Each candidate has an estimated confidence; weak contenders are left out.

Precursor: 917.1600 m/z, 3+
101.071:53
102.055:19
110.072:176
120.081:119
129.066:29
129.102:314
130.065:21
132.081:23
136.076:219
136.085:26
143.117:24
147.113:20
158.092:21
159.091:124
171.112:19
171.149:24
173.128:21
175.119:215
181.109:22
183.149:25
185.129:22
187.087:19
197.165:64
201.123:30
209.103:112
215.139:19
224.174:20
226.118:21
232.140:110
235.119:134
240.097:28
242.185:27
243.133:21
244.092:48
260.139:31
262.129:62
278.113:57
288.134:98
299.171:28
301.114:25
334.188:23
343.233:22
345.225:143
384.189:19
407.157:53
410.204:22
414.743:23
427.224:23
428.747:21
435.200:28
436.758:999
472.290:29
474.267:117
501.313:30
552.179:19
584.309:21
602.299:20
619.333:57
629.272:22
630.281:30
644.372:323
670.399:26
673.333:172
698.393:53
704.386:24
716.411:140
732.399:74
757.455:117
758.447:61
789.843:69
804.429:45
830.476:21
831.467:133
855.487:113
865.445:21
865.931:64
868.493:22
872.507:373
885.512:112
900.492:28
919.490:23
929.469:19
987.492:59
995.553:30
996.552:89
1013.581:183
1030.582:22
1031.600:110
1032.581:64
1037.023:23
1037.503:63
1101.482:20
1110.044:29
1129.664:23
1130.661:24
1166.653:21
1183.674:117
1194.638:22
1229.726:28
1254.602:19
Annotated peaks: y_6 at 644.372, Y immonium at 136.076, y_1 at 175.119, y_9 at 1013.581, y_3 at 345.225, b_8 at 831.467, F immonium at 120.081, y_7 at 757.455, y_11 at 1183.674, y_4 at 474.267, y_8 at 885.512, y_2 at 232.140, b_10 at 1031.600, y_9-17 at 996.552, b_7 at 732.399, b_18-18^2+ at 987.492, Q immonium at 101.071, YNE internal at 407.157, y_9-18 at 995.553, b_9-18 at 900.492, QGI internal at 299.171, y_8-17 at 868.493, b_11 at 1194.638, y_11-17 at 1166.653, y_1-17 at 158.092, b_6-17 at 602.299, E immonium at 102.055, b_4-17 at 384.189
Candidate peptides:
  KGSQAFLVSIYNEQGIQQIGLELGR isolated at M+1	tentative, 60%
  KGSQAFLVSIYN(deam)EQGIQQIGLELGR	speculative, 15%
  KGSQAFLVSIYNEQ(deam)GIQQIGLELGR	speculative, 10%
Taxon: Homo sapiens
Precursor neutral mass: 2748.458 Da (M+1 peak)

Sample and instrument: Material from Homo sapiens was analysed. Sample details: material: primary fibroblasts; treatment: untreated control; extract: nuclear protein fraction; method: LC-MS/MS Q Exactive, data-dependent, label-free. The proteins were cleaved with trypsin. Fragmentation: HCD.